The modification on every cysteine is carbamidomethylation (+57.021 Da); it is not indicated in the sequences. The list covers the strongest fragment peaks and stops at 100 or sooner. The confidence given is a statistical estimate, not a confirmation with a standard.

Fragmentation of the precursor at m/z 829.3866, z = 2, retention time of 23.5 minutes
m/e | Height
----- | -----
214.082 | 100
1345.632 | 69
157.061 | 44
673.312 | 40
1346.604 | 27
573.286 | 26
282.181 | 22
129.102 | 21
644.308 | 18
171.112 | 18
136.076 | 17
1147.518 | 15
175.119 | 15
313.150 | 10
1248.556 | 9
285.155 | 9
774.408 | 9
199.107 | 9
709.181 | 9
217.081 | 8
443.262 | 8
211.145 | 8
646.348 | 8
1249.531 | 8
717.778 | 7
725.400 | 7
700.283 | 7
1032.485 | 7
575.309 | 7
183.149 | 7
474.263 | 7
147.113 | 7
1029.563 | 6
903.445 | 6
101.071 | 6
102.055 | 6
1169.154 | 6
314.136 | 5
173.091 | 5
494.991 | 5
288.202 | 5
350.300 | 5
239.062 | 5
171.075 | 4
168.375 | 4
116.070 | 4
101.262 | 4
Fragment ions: y1 +R at 175.119, y4 +GLE at 474.263, y5 +T at 575.309, y6 +A at 646.348, y7 +Q at 774.408, y8 +E at 903.445, y9 +E at 1032.485, y10 +D at 1147.518, y11 +T at 1248.556, y12 +P at 1345.632, y12²⁺ at 673.312, b2 +(+42.01)-GG at 157.061, b3 +G at 214.082, b4 +V at 313.150, a4 at 285.155, GL internal at 171.112, AT internal at 173.091, PT internal at 199.107, TD internal at 217.081, PTD internal at 314.136, immonium Q at 101.071, immonium E at 102.055
Putative IDs:
1. (+42.01)-GGGVPTDEEQATGLER, probability 0.99
Formula: C67H108N20O29
Calculated mass: 1656.7591 Da
Share of listed intensity explained: 63%
Backbone bonds with an ion: 12 of 15
Protein: Cytochrome c oxidase subunit 5B, mitochondrial (COX5B, P10606)
Protein positions: 34-49

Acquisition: The sample was taken from Homo sapiens. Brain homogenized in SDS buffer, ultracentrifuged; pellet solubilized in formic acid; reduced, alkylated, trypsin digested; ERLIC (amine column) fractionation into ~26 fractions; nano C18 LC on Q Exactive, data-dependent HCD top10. Sample details: run type: fraction series; material: post-mortem brain tissue; clinical group: dementia; fraction: ERLIC fraction 19. Dissociation method: HCD.